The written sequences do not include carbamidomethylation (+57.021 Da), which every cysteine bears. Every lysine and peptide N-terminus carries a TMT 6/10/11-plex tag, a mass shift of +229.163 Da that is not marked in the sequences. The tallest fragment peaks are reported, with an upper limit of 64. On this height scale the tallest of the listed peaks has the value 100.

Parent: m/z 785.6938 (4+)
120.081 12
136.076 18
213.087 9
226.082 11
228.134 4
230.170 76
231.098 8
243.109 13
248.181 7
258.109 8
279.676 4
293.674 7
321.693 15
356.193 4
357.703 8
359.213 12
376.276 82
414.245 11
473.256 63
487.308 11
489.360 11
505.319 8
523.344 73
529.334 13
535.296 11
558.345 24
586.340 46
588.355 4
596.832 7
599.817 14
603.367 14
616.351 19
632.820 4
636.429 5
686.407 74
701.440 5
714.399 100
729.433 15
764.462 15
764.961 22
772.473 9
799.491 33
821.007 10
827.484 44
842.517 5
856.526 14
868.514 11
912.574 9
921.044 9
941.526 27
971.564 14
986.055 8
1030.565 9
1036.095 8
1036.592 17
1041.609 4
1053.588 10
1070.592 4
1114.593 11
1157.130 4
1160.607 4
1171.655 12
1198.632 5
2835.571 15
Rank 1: ENLQLNQETEAIKEELLYFK 99%
Formula: C134[13C]12H234N29[15N]3O43
Theoretical neutral mass: 3138.7421 Da
Error: +1.3 ppm
Matched intensity: 78%
Bonds covered: 18 of 19
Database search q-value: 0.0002
Species: Homo sapiens
Neutral mass: 3138.746 Da
Stretches of unproven order: K13-E14
Interpreted peaks: 120.081 [Imm-F], 136.076 [Imm-Y], 213.087 [int. ET-H2O], 228.134 [int. NL], 230.170 [intact tag], 231.098 [int. ET], 243.109 [int. NQ], 258.109 [int. QE], 356.193 [int. NLQ], 359.213 [b1], 376.276 [y1], 473.256 [b2], 487.308 [int. KE], 523.344 [y2], 558.345 [a3], 586.340 [b3], 616.351 [int. KEE], 686.407 [y3], 714.399 [b4], 729.433 [int. IKEE], 764.462 [y8 2+], 764.961 [y8 2+ M+1], 799.491 [y4], 821.007 [y9 2+], 827.484 [b5], 856.526 [y10 2+], 912.574 [y5], 921.044 [y11 2+], 941.526 [b6], 971.564 [y12 2+], 1036.095 [y13 2+], 1036.592 [y13 2+ M+1], 1041.609 [y6], 1114.593 [b15 2+], 1198.632 [b8]

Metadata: This sample is of Homo sapiens origin. Conditions of this sample: material: lung tissue; clinical group: never-smoker lung adenocarcinoma without EGFR or ALK alteration; extract: tryptic peptides, high-pH reversed-phase fraction, global proteome; fraction: 16. Proteins were proteolysed with trypsin. The measurements used Q Exactive as the mass spectrometer and HCD for fragmentation.